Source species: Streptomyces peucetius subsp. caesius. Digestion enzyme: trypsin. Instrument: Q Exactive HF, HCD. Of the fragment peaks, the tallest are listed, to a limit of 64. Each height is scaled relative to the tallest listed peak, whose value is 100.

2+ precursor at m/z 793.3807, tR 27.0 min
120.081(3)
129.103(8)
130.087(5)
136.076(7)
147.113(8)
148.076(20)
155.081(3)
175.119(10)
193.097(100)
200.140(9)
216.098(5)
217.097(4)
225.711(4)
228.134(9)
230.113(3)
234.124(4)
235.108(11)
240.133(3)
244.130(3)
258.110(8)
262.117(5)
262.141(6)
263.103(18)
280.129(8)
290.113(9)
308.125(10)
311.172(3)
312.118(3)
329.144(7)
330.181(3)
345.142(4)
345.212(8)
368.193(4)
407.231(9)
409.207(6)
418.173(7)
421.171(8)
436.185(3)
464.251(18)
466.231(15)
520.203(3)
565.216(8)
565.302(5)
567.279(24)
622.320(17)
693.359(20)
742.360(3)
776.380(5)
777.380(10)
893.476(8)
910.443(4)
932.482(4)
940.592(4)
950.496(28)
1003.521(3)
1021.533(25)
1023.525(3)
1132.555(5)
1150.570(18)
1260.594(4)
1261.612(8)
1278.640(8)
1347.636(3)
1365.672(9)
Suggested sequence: [Carbamidomethyl]-YSQEAGTVAGTGPYK (prob. 80%)
What each peak is:
  193.097 a1
  950.496 y10
  1021.533 y11
  567.279 y12-NH3^2
  693.359 y7
  464.251 y4
  1150.570 y12
  622.320 y6
  308.125 b2
  290.113 b2-H2O
  228.134 internal VAG
  407.231 y3
  1365.672 y14
  1278.640 y13
  147.113 y1
  893.476 y9
  280.129 a2
  129.103 y1-H2O
  1261.612 y13-NH3
  258.110 internal QE
  329.144 internal QEA
  136.076 Y immonium
  418.173 b3-H2O
  216.098 internal SQ
  1132.555 y12-H2O
  565.302 y5
  130.087 y1-NH3
  345.142 internal SQE
  932.482 y10-H2O
  155.081 internal GP
  436.185 b3
  1003.521 y11-H2O
  230.113 internal AGT